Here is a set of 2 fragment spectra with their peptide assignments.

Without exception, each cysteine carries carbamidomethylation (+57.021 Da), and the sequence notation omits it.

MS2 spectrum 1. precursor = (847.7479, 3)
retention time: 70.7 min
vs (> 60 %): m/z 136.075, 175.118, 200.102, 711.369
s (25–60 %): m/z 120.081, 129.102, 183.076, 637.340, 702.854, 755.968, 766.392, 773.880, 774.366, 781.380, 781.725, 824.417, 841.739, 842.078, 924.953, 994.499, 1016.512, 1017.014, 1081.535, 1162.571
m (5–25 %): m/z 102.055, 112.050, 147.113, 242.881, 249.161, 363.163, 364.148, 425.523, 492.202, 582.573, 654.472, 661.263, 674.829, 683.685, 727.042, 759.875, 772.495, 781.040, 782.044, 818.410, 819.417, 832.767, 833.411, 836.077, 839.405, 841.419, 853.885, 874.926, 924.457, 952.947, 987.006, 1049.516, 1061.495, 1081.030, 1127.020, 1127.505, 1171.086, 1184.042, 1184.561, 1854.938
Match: AQYEALVETN[+0.9840]RRDVEEWYIR
Est. probability: 95%
Lower-ranked matches: none in contention
Modified residues: deamidation on N10; Theoretical neutral mass: 2540.2296 Da; Cleavages seen: 10 of 19; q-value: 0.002; Measured neutral mass: 2540.222 Da; Order not fixed by the main ion series: A1-Q2, A5-E8, T9-N10, R11-D13, V14-E15, W17-Y18
Annotated peaks: 175.118 = y1+, 637.340 = y4+, 766.392 = y5+, 994.499 = y7+, 711.369 = y10++, 819.417 = y12++, 781.380 = y18+++, 200.102 = b2+, 363.163 = b3+, 492.202 = b4+, 774.366 = b13++, 952.947 = b16++, 1127.505 = b18++, 1184.042 = b19++, 702.854 = y10-NH3++, 759.875 = y11-H2O++, 874.926 = y13-H2O++, 924.457 = y14-H2O++, 924.953 = y14-NH3++, 1016.512 = y16-H2O++, 1017.014 = y16-NH3++, 1081.030 = y17-H2O++, 1081.535 = y17-NH3++, 1162.571 = y18-H2O++, 183.076 = b2-NH3+, 841.739 = prec-H2O+++, 842.078 = prec-NH3+++, 364.148 = internal YEA, 102.055 = immonium E, 136.075 = immonium Y

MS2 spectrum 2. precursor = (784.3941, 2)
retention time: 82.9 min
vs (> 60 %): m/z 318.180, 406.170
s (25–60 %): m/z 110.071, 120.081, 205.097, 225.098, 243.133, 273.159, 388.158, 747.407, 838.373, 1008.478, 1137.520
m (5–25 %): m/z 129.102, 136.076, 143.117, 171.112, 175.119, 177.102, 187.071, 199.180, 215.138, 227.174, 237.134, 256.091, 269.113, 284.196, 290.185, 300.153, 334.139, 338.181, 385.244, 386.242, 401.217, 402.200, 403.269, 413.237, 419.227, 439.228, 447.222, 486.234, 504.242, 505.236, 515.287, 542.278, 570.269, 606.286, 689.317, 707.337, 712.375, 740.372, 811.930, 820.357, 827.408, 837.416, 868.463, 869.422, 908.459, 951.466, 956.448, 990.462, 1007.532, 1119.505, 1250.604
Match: FGILEGLMTTVHSY
Est. probability: 99%
Lower-ranked matches: none in contention
Modified residues: none; Theoretical neutral mass: 1566.7752 Da; Cleavages seen: 11 of 13; Species: Bos taurus; Measured neutral mass: 1566.774 Da; Order not fixed by the main ion series: F1-G2, S13-Y14
Annotated peaks: 269.113 = y2+, 406.170 = y3+, 505.236 = y4+, 606.286 = y5+, 707.337 = y6+, 838.373 = y7+, 951.466 = y8+, 1008.478 = y9+, 1137.520 = y10+, 1250.604 = y11+, 205.097 = b2+, 318.180 = b3+, 388.158 = y3-H2O+, 689.317 = y6-H2O+, 820.357 = y7-H2O+, 990.462 = y9-H2O+, 1119.505 = y10-H2O+, 177.102 = a2+, 290.185 = a3+, 143.117 = internal GI-CO, 171.112 = internal GI, 187.071 = internal EG, 199.180 = internal IL-CO, 215.138 = internal LE-CO, 225.098 = internal HS, 227.174 = internal IL, 237.134 = internal VH, 243.133 = internal LE, 284.196 = internal GIL, 300.153 = internal LEG, 334.139 = internal MTT, 338.181 = internal TVH, 413.237 = internal GILE, 439.228 = internal TTVH, 447.222 = internal LMTT, 110.071 = immonium H, 120.081 = immonium F, 136.076 = immonium Y

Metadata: Species: Bos taurus. Sperm peptides fractionated with Pierce high pH reversed-phase kit (30 fractions); nano-LC 1200 with 50 cm C18 column, 90 min gradient; Bruker maXis qTOF, positive ESI, data-dependent acquisition, top 6 CID. Enzyme used for proteolysis: trypsin. Recorded on maXis.